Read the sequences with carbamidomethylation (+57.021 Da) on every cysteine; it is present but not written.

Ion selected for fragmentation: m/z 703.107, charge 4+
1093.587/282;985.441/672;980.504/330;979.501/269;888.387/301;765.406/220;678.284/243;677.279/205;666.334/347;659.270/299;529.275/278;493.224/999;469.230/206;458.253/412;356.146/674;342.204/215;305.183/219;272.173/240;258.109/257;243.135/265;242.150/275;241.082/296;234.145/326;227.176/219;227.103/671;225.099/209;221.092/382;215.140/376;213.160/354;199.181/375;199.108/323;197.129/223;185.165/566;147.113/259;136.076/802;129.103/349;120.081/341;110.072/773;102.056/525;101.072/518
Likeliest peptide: GSSDVDQLGK(+114.04)ILDVIGLPGEEDWPR - 60%
Observed mass: 2808.399 Da
Peak assignments:
1093.587/282 [unassigned];985.441/672 [y8];980.504/330 [unassigned];979.501/269 [unassigned];888.387/301 [y7];765.406/220 [unassigned];678.284/243 [unassigned];677.279/205 [unassigned];666.334/347 [unassigned];659.270/299 [unassigned];529.275/278 [unassigned];493.224/999 [y8(2+)];469.230/206 [unassigned];458.253/412 [y3];356.146/674 [unassigned];342.204/215 [unassigned];305.183/219 [unassigned];272.173/240 [y2];258.109/257 [unassigned];243.135/265 [unassigned];242.150/275 [unassigned];241.082/296 [unassigned];234.145/326 [unassigned];227.176/219 [unassigned];227.103/671 [unassigned];225.099/209 [unassigned];221.092/382 [unassigned];215.140/376 [unassigned];213.160/354 [unassigned];199.181/375 [unassigned];199.108/323 [unassigned];197.129/223 [unassigned];185.165/566 [unassigned];147.113/259 [unassigned];136.076/802 [unassigned];129.103/349 [unassigned];120.081/341 [unassigned];110.072/773 [unassigned];102.056/525 [imm E];101.072/518 [imm Q]

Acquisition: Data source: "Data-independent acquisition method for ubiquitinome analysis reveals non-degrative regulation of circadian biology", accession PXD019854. Species sampled: Homo sapiens. Enzyme: trypsin. The spectra come from Q Exactive, and fragmentation was by HCD.